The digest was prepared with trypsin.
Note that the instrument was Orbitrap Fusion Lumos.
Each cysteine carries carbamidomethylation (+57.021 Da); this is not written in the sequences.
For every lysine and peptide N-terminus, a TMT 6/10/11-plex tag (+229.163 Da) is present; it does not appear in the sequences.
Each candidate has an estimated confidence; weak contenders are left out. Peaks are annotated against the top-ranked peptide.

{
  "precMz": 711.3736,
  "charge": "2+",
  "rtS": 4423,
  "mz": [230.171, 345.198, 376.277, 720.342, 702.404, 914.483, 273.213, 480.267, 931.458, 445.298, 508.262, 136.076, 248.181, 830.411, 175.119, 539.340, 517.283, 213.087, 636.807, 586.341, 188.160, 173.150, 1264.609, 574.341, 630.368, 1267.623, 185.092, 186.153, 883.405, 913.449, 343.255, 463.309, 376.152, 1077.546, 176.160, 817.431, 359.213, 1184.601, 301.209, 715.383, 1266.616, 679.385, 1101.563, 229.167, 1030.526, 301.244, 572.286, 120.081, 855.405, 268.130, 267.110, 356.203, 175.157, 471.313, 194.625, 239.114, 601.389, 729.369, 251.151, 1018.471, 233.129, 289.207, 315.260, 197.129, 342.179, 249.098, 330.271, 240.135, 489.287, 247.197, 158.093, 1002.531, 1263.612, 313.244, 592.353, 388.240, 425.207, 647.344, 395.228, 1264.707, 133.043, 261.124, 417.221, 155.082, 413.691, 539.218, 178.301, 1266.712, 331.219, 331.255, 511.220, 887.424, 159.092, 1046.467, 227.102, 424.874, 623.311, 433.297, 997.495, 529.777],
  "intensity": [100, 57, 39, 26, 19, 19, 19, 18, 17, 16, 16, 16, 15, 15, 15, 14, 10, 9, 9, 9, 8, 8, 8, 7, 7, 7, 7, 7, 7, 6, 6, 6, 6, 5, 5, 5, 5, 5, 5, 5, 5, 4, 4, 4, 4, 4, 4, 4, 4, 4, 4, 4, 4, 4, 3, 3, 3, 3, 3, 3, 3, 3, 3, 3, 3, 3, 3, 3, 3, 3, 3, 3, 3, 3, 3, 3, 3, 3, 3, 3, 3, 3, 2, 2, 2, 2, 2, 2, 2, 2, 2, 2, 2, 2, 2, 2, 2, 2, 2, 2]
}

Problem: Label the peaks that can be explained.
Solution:
376.28	y1
539.34	y2
702.40	y3
817.43	y4
914.48	y5
1077.55	y6
345.20	b1
508.26	b2
720.34	b4
883.41	b5
1046.47	b6
480.27	a2
855.41	a5
1018.47	a6
376.15	int. YPD
539.22	int. YPDY
136.08	imm Y
230.17	intact tag

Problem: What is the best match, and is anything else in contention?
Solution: DYPDYYK
Estimated confidence: 0.99

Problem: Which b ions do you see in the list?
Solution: b1, b2, b4, b5 and b6.

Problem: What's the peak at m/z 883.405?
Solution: The peak at m/z 883.405 is b5: the first 5 residues (DYPDY), charge 1+.

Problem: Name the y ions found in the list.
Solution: y1, y2, y3, y4, y5 and y6.

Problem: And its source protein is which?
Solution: Protein polybromo-1 (Pbrm1, Q8BSQ9), residues 554 to 560.